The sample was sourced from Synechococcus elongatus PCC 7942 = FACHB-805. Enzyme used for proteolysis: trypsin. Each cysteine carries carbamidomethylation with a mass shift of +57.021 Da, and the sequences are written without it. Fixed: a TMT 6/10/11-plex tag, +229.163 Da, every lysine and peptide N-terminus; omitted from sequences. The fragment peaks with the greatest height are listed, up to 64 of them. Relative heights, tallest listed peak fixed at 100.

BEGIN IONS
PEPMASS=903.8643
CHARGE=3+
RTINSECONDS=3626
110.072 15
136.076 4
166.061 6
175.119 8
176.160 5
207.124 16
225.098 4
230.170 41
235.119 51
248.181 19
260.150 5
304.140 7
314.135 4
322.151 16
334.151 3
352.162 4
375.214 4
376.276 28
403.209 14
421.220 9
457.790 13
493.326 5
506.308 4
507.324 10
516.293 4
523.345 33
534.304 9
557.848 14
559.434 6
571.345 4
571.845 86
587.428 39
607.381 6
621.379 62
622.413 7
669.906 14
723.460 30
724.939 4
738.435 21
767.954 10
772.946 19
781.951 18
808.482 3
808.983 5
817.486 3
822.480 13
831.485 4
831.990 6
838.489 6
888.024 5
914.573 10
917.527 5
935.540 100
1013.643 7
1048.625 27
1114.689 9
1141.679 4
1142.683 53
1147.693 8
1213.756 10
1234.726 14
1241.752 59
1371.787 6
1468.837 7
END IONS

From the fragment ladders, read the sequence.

The precursor's neutral mass is 2708.571 Da, given m/z 903.8643 and charge 3+.

y series read C-terminus first; origin at water plus a proton (19.018):
y1 376.276: +357.258 = K(+229.16)
y2 523.345: +147.069 = F
y3 622.413: +99.068 = V
y4 723.460: +101.047 = T
y5 838.489: +115.029 = D
y6 935.540: +97.051 = P
y7 1048.625: +113.085 = L/I
y8 1147.693: +99.068 = V
y9 1234.726: +87.033 = S
y10 1371.787: +137.061 = H
y11 1468.837: +97.050 = P
Delta mass, final y ion to intact peptide (MH+): 1240.74 = an unresolved gap

b series from the N-terminal end, starting value H+ (1.007):
b1 587.428: +586.421 = K(+229.16) with the terminal +229.16
b(n) 914.573: +327.145 = an unresolved gap
b(n) 1013.643: +99.070 = V
b(n) 1142.683: +129.040 = E
b(n) 1241.752: +99.069 = V

So far the sequence reads K(327.145 Da)VEVPHSVLPDTVFK, with masses in place of the unread parts. I and L are not distinguished.

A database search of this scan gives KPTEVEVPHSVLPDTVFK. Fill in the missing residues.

327.145: PTE, 327.143 by calculation
The whole peptide comes to 2708.572 Da, against 2708.571 measured.

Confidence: almost certain, 99%
Marked peaks:
110.072	immonium H
207.124	internal PH-CO
225.098	internal HS
230.170	intact tag
235.119	internal PH
304.140	internal PHS-H2O
314.135	internal PDT
322.151	internal PHS
376.276	y1
421.220	internal VPHS
457.790	b4++
507.324	b5++
523.345	y2
534.304	internal PHSVL
559.434	a1
571.845	b6++
587.428	b1
621.379	b7++
622.413	y3
669.906	b8++
723.460	y4
738.435	b9++
772.946	b10-H2O++
781.951	b10++
822.480	b11-H2O++
831.485	b11++
831.990	b11++ M+1
838.489	y5
888.024	b12++
914.573	b4
917.527	y6-H2O
935.540	y6
1013.643	b5
1048.625	y7
1114.689	a6
1142.683	b6
1147.693	y8
1213.756	a7
1234.726	y9
1241.752	b7
1371.787	y10
1468.837	y11